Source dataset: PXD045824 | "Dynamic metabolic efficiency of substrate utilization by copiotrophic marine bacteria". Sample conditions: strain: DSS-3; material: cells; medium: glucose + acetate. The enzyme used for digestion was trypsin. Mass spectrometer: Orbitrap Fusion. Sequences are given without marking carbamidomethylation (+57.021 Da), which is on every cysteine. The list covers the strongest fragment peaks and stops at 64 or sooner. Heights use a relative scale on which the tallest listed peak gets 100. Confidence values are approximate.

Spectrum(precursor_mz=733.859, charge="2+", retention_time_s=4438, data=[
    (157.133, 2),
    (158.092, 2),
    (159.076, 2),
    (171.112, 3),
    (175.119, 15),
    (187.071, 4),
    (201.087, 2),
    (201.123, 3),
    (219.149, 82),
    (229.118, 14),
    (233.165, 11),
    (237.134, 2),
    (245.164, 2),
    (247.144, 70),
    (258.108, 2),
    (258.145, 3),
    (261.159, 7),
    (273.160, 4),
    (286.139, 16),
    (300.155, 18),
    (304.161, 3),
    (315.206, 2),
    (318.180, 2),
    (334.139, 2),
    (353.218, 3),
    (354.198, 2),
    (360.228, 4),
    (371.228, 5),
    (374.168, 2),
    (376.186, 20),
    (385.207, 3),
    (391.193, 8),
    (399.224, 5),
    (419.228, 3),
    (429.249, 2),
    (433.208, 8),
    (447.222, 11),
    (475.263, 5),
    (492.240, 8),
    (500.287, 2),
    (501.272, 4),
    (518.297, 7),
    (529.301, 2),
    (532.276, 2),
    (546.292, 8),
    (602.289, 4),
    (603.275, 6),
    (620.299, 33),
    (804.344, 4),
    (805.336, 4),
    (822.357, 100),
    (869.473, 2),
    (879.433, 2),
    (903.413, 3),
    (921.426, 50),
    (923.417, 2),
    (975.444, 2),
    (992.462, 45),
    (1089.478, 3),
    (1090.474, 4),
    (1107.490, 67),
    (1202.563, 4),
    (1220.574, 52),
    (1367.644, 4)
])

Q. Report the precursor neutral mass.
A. It comes to 1465.703 Da, via (m/z − 1.00728) × 2.

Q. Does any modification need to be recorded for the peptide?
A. No, none to report.

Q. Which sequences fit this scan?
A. VFLDAVSDQTSER
Chance of being right: 0.99

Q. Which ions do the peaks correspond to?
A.
158.092	y1-NH3
159.076	DA-CO internal
171.112	AV internal
175.119	y1
187.071	DA internal
201.123	LD-CO internal
219.149	a2
229.118	LD internal
233.165	FL-CO internal
247.144	b2
258.145	AVS internal
261.159	FL internal
286.139	DAV internal
300.155	LDA internal
304.161	y2
360.228	b3
374.168	y3-NH3
376.186	FLD internal
391.193	y3
399.224	LDAV internal
447.222	FLDA internal
492.240	y4
518.297	a5
546.292	b5
602.289	y5-H2O
603.275	y5-NH3
620.299	y5
804.344	y7-H2O
805.336	y7-NH3
822.357	y7
903.413	y8-H2O
921.426	y8
975.444	y9-NH3
992.462	y9
1089.478	y10-H2O
1090.474	y10-H2O isotope
1107.490	y10
1202.563	y11-H2O
1220.574	y11
1367.644	y12